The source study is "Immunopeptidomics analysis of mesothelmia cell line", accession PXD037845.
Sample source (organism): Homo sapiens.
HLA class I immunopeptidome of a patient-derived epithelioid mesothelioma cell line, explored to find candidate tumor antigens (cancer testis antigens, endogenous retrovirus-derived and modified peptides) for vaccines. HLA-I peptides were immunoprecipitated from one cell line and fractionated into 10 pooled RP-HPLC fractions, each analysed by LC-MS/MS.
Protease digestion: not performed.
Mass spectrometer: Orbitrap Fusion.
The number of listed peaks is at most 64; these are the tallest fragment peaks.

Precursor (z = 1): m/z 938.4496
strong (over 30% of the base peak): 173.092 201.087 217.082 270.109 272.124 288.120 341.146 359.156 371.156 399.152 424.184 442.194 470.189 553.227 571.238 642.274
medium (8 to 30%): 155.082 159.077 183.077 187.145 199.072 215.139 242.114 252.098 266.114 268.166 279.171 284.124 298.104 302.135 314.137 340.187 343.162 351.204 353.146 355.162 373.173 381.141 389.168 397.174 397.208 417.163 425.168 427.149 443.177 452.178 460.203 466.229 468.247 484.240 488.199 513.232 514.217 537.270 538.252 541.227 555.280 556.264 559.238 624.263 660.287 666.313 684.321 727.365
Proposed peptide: AEASEATLF (99%)
Matched intensity: 45%; Cleavages seen: 6 of 8; Protein match: Heat shock factor protein 2 (HSF2, Q03933); Protein's organism: Homo sapiens; Measured neutral mass: 937.442 Da
Fragment ions:
173.092: a2
201.087: b2
270.109: internal EAS-H2O
272.124: b3
279.171: y2
284.124: internal EAT-H2O
288.120: internal EAS
302.135: internal EAT
341.146: b4-H2O
359.156: b4
389.168: internal SEAT
417.163: internal EASE
460.203: a5
470.189: b5-H2O
488.199: b5
541.227: b6-H2O
559.238: b6
642.274: b7-H2O
660.287: b7